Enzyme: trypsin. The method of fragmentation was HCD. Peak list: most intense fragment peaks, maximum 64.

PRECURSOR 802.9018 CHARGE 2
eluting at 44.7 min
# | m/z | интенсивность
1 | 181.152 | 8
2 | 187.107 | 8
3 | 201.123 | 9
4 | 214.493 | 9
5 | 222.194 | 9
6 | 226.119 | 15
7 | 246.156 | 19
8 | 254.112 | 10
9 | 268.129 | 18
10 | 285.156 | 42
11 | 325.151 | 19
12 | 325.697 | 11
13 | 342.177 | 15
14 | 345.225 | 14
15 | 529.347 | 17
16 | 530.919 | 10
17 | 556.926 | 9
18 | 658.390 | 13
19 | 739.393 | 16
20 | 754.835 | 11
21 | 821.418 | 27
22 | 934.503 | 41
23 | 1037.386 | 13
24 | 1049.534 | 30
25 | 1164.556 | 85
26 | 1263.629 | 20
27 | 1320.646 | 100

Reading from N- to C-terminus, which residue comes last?
It is arginine (R).

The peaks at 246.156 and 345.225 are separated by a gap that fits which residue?
Gap of 99.069 observed, consistent with residue mass 99.068 for valine (V).

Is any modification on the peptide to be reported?
Yes, specifically dioxidation on M9.

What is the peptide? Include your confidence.
NGIGVDDLM[Dioxidation]EAIVAR, 90%

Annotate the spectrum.
246.156 → y2
345.225 → y3
529.347 → y5
658.390 → y6
821.418 → y7
934.503 → y8
1049.534 → y9
1164.556 → y10
1263.629 → y11
1320.646 → y12
285.156 → b3
342.177 → b4
268.129 → b3-NH3
325.151 → b4-NH3

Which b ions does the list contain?
b3 and b4.